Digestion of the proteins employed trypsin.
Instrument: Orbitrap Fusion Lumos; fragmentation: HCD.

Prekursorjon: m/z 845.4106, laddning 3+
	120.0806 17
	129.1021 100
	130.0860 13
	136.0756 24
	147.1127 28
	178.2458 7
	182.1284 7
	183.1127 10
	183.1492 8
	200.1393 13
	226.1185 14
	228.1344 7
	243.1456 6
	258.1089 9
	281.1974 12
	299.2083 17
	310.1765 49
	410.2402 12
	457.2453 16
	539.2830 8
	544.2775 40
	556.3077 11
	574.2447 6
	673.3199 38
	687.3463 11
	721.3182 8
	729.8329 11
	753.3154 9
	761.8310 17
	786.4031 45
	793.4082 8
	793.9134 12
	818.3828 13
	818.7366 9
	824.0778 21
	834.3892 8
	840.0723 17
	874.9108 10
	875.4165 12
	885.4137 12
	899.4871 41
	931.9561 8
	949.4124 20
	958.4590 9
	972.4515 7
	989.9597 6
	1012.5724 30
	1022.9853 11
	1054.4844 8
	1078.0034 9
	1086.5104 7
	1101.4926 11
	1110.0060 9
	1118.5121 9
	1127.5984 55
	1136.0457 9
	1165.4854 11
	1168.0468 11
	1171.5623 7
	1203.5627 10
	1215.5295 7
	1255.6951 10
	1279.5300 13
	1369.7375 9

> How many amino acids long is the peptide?
Length: 21 residues.

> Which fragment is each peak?
120.0806 imm. F, 129.1021 y1-H2O, 130.0860 y1-NH3, 136.0756 imm. Y, 147.1127 y1, 182.1284 b2-H2O, 183.1127 b2-NH3, 200.1393 b2, 228.1344 internal-VQ, 243.1456 internal-NK, 258.1089 internal-QE, 281.1974 b3-H2O, 299.2083 b3, 310.1765 y2, 410.2402 b4-NH3, 457.2453 y3, 539.2830 b5-NH3, 544.2775 y4, 556.3077 b5, 574.2447 b10-H2O 2+, 673.3199 y5, 687.3463 b6, 753.3154 b13-NH3 2+, 761.8310 b13 2+, 786.4031 y6, 793.4082 y13 2+, 793.9134 y13 2+ isotope, 824.0778 precursor-CH4SO 3+, 834.3892 b7, 874.9108 b15 2+, 875.4165 b15 2+ isotope, 885.4137 b8-CH4SO, 899.4871 y7, 949.4124 b8, 972.4515 b9-CH4SO, 989.9597 y16 2+, 1012.5724 y8, 1054.4844 y17 2+, 1086.5104 y18-CH4SO 2+, 1101.4926 b10-CH4SO, 1110.0060 y18-NH3 2+, 1118.5121 y18 2+, 1127.5984 y9, 1136.0457 y19-CH4SO 2+, 1165.4854 b10, 1168.0468 y19 2+, 1171.5623 y20-CH4SO 2+, 1203.5627 y20 2+, 1215.5295 b11-CH4SO, 1255.6951 y10, 1279.5300 b11, 1369.7375 y11

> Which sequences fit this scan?
KAVQEMM[+15.9949]DSENKDLLIESFYK - fairly confident; else KAVQEM[+15.9949]MDSENKDLLIESFYK - doubtful

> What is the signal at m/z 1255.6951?
The signal at m/z 1255.6951 is annotated y10: the last 10 residues (KDLLIESFYK), charge 1+.

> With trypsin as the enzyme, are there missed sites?
Yes, 2: after K1 and K12.

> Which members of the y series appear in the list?
y1, y2, y3, y4, y5, y6, y7, y8, y9, y10, y11, y13, y16, y17, y18, y19 and y20.